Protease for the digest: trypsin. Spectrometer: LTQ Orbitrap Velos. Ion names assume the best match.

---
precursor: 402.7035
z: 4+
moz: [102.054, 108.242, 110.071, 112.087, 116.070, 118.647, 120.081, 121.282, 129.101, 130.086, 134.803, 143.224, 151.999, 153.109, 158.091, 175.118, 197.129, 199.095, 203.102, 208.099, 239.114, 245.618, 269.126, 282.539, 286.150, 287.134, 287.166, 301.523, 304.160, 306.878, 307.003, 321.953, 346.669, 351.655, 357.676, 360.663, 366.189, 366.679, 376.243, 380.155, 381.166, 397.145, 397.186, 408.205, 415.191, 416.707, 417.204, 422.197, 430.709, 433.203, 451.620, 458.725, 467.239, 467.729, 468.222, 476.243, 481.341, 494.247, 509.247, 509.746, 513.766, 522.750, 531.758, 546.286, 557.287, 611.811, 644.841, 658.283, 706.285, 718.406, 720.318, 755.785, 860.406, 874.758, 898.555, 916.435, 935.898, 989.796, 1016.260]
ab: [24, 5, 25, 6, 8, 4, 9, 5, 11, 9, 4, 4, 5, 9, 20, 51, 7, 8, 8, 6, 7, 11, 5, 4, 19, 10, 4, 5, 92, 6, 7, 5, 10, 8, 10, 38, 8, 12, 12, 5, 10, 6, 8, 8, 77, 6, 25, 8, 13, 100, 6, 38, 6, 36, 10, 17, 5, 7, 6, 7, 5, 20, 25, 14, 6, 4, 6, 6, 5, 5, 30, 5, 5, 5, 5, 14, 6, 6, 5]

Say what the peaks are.
y1 +R (175.118), y2 +E (304.160), y3 +E (433.203), y4 +L (546.286), b2 +TT (203.102), b4 +HG (397.186), b4 2+ (199.095), b6 +WH (720.318), b6 2+ (360.663), b7 2+ +I (417.204), b8 2+ +T (467.729), b9 2+ +Q (531.758), y1-NH3 (158.091), y2-H2O (286.150), y2-NH3 (287.134), y3-H2O (415.191), y3-H2O 2+ (208.099), b6-H2O 2+ (351.655), b8-H2O (916.435), b8-H2O 2+ (458.725), b9-H2O 2+ (522.750), internal-TH (239.114), internal-HGW (381.166), internal-GWHI (494.247), Imm-E (102.054), Imm-H (110.071), Imm-R-NH3 (112.087)

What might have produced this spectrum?
TTHGWHITQLEER
P(correct): 99%
Other contenders: none in contention

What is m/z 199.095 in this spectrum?
The peak at m/z 199.095 is assigned to b4 2+, which represents the first 4 residues (TTHG), charge 2+.